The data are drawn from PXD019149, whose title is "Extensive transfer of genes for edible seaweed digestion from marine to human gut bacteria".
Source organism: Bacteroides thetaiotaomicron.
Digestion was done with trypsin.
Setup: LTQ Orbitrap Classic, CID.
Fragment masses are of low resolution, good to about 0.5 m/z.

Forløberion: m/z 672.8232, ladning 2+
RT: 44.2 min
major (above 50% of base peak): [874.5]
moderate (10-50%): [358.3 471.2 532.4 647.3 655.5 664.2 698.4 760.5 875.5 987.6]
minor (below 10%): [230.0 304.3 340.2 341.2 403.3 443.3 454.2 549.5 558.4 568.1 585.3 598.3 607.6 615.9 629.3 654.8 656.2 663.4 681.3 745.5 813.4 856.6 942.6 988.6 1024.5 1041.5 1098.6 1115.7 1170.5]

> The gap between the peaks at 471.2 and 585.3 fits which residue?
The gap comes to 114.1. The residue that fits is asparagine (N), residue mass 114.0.

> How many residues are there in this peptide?
It contains 11 residues.

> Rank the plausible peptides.
1) NDQINLDEVER - 99%

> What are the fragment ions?
874.5 y(7); 647.3 y(5); 987.6 y(8); 471.2 b(4); 358.3 b(3); 664.2 p-H2O^2+; 760.5 y(6); 698.4 b(6); 875.5 y(7) isotope; 532.4 y(4); 403.3 y(3); 1115.7 y(9); 558.4 y(9)^2+; 988.6 y(8) isotope; 304.3 y(2); 681.3 b(6)-NH3; 1041.5 b(9); 585.3 b(5); 1170.5 b(10); 443.3 a(4); 615.9 y(10)^2+; 813.4 b(7); 340.2 b(3)-H2O; 1098.6 y(9)-NH3; 856.6 y(7)-H2O; 629.3 y(5)-H2O; 942.6 b(8); 1024.5 b(9)-NH3; 454.2 b(4)-NH3

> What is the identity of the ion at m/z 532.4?
The m/z 532.4 peak is y(4), meaning the last 4 residues (EVER), charge 1+.

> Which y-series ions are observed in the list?
y2, y3, y4, y5, y6, y7, y8, y9 and y10.

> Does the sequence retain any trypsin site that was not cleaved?
No.

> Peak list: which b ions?
b3, b4, b5, b6, b7, b8, b9 and b10.